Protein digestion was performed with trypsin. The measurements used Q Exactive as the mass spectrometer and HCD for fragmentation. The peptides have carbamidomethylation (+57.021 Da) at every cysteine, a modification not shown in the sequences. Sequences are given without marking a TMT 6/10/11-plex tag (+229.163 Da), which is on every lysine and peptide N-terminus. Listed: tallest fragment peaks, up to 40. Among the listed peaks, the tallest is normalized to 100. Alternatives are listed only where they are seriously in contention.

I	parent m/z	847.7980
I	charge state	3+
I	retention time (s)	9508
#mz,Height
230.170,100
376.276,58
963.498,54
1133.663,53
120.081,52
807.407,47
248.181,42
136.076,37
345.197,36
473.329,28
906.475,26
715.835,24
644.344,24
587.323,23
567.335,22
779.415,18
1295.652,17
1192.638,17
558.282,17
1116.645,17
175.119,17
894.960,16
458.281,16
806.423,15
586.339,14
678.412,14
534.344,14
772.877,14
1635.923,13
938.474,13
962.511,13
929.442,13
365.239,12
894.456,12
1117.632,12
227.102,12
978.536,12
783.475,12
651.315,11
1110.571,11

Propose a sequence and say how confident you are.
N[+0.9840]LEGYVGFANLPNQVYRK (0.99)

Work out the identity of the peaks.
120.081 imm F
136.076 imm Y
230.170 cleaved tag
345.197 b1
376.276 y1
458.281 b2
567.335 y7^2
587.323 b3
644.344 b4
678.412 y3-NH3
779.415 a5
807.407 b5
906.475 b6
963.498 b7
1110.571 b8
1116.645 y7-NH3
1133.663 y7
1295.652 b10
1635.923 y12

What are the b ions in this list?
b1, b2, b3, b4, b5, b6, b7, b8 and b10.